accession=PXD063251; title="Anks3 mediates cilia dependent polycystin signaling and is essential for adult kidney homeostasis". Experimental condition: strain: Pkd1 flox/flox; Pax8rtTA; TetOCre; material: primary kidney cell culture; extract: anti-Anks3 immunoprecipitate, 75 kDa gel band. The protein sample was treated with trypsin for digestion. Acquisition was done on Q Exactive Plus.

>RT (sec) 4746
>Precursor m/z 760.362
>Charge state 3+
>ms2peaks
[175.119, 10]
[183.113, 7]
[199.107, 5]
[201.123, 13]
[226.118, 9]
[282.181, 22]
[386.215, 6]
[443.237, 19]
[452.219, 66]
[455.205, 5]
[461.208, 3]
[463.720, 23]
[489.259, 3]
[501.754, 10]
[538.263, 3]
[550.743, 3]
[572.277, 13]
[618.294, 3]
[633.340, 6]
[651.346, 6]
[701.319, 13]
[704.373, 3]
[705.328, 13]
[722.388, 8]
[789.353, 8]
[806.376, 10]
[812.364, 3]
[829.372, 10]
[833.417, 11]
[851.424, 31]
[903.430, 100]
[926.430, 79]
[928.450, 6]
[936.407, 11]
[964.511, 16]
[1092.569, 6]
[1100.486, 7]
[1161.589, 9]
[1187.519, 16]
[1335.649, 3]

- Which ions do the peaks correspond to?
  - 175.119: y1
- 183.113: SL-H2O internal
- 201.123: SL internal
- 226.118: b4^2
- 386.215: y4
- 443.237: y5
- 455.205: y9-NH3^2
- 463.720: y9^2
- 538.263: b5
- 550.743: y10^2
- 572.277: y6
- 633.340: b6-H2O
- 651.346: b6
- 701.319: y7
- 704.373: b7-H2O
- 722.388: b7
- 812.364: y8-NH3
- 829.372: y8
- 833.417: b8-H2O
- 851.424: b8
- 926.430: y9
- 964.511: b9
- 1092.569: b10
- 1100.486: y10
- 1161.589: b11-H2O
- 1187.519: y11
- 1335.649: b12-H2O

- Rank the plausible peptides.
  ELAHSLAELQSC(pam)PQEEGPGGR 0.90

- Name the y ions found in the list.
  y1, y4, y5, y6, y7, y8, y9, y10 and y11.

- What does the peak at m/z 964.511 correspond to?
  The identity of the m/z 964.511 peak is b9: the first 9 residues (ELAHSLAEL), charge 1+.

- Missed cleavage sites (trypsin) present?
  No site was missed.

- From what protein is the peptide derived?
  Smoothelin (Smtn, Q921U8), residues 397 to 417.